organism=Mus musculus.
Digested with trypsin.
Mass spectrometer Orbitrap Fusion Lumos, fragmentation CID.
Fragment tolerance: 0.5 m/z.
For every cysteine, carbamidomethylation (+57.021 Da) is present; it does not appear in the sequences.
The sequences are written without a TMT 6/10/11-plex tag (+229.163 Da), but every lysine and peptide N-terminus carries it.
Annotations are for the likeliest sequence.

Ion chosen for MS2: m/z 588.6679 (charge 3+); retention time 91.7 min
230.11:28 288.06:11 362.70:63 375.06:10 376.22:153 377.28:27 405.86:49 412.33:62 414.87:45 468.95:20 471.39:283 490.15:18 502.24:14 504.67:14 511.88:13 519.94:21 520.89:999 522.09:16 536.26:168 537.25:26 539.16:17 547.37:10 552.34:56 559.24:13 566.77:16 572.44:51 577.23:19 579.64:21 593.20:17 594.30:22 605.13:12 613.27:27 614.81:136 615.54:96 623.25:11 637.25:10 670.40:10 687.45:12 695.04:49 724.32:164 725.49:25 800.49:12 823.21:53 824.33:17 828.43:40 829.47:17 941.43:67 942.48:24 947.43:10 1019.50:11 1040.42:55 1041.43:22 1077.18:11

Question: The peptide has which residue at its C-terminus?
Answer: Lysine [K].

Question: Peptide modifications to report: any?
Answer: No, none.

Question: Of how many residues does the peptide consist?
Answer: Number of residues: 14.

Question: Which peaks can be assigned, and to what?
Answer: 362.70 y4²⁺, 376.22 y1, 377.28 y1 iso1, 405.86 b8-H2O²⁺, 412.33 y5²⁺, 414.87 b8²⁺, 471.39 b9²⁺, 520.89 b10²⁺, 536.26 y2, 537.25 y2 iso1, 613.27 b5, 614.81 b12²⁺, 695.04 b13²⁺, 724.32 y4, 725.49 y4 iso1, 823.21 y5, 824.33 y5 iso1, 828.43 b8, 829.47 b8 iso1, 941.43 b9, 942.48 b9 iso1, 1040.42 b10, 1041.43 b10 iso1

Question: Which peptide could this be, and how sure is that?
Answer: GLGGVGSAIVMGCK
Probability: 99%
Other contenders: none found

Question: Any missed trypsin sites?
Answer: No missed sites.

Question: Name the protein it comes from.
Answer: Alcohol dehydrogenase 6A (class V) (Adh6a, E9Q5Z6), residues 200 to 213.

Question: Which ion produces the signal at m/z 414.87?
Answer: m/z 414.87 is due to b8²⁺, that is, the first 8 residues (GLGGVGSA), charge 2+.